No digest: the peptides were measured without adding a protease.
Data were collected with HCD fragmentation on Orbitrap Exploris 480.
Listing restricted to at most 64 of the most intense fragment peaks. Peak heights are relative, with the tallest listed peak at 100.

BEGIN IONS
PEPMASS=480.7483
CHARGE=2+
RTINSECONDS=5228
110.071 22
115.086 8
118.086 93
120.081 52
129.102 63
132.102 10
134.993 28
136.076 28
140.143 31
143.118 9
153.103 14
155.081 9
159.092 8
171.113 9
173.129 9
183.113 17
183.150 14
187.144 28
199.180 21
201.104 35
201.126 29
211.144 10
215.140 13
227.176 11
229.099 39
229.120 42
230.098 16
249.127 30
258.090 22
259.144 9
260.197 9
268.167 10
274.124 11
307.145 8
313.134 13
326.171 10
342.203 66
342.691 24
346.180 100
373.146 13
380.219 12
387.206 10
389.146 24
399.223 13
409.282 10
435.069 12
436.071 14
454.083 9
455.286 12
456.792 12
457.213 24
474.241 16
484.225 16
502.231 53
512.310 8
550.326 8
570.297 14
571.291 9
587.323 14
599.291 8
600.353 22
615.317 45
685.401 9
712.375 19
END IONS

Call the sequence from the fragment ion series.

At charge 2+, a precursor m/z of 480.7483 gives a neutral mass of 959.482 Da.

Starting from water plus a proton (19.018), the y series reads from the C-terminus:
y1 118.086: +99.068 = V
y2 249.127: +131.041 = M
y3 346.180: +97.053 = P
Taking the last y ion from MH+ leaves 614.31 = a stretch of undetermined residues

b ladder, read from the N-terminal end, beginning with a proton (1.007):
b2 229.120: +228.113 = a mass that would fit D + L/I, or E + V, or M + P
b3 342.203: +113.083 = L/I
b4 455.286: +113.083 = L/I
b5 512.310: +57.024 = G
b6 615.317: +103.007 = C
b7 712.375: +97.058 = P
Between the last b ion and the whole peptide (MH+ - H2O): 230.10 = a mass that would fit E + T, or M + V

So far the sequence reads [gap 228.113]LLGCPMV, with masses in place of the unread parts. Mass does not tell L from I, so L stands for either.

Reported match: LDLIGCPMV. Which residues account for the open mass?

The gap of 228.113 is LD, calculated 228.111.
Whole peptide: calculated 959.482 Da, measured 959.482.

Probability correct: 0.99
Matched peaks: 118.09 (y(1)); 201.13 (a(2)); 229.12 (b(2)); 249.13 (y(2)); 258.09 (GCP internal); 274.12 (IGC internal); 342.20 (b(3)); 346.18 (y(3)); 387.21 (LIGC internal); 399.22 (DLIG internal); 455.29 (b(4)); 512.31 (b(5)); 587.32 (a(6)); 615.32 (b(6)); 712.38 (b(7))